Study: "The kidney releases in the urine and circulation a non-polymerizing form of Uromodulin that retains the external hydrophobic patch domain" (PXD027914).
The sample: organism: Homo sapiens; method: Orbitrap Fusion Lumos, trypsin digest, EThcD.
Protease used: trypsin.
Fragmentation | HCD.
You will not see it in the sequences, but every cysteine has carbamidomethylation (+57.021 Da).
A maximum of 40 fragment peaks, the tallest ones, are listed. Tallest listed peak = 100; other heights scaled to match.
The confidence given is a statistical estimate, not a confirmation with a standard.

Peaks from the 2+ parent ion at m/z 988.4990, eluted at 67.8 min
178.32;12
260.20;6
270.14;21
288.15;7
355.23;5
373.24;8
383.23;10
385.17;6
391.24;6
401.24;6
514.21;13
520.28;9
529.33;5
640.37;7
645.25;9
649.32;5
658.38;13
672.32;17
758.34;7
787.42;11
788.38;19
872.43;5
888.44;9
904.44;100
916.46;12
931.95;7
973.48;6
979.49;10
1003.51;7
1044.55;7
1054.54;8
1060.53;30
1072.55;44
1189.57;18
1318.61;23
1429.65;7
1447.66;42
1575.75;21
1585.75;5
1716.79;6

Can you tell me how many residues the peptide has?
Its length is 18 residues.

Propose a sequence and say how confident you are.
1. LSSIKEEEGVPSAEEMIK (99%)

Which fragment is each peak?
260.20 (y2+), 270.14 (b3-H2O+), 288.15 (b3+), 373.24 (a4+), 383.23 (b4-H2O+), 385.17 (int. PSAE), 391.24 (y3+), 401.24 (b4+), 514.21 (int. PSAEE), 520.28 (y4+), 529.33 (b5+), 640.37 (b6-H2O+), 645.25 (int. PSAEEM), 649.32 (y5+), 658.38 (b6+), 787.42 (b7+), 788.38 (y14++), 888.44 (y16++), 904.44 (y8+), 916.46 (b8+), 931.95 (y17++), 973.48 (b9+), 979.49 (parent-H2O++), 1003.51 (y9+), 1044.55 (a10+), 1054.54 (b10-H2O+), 1060.53 (y10+), 1072.55 (b10+), 1189.57 (y11+), 1318.61 (y12+), 1429.65 (y13-H2O+), 1447.66 (y13+), 1575.75 (y14+), 1585.75 (b15+), 1716.79 (b16+)

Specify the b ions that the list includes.
b3, b4, b5, b6, b7, b8, b9, b10, b15 and b16.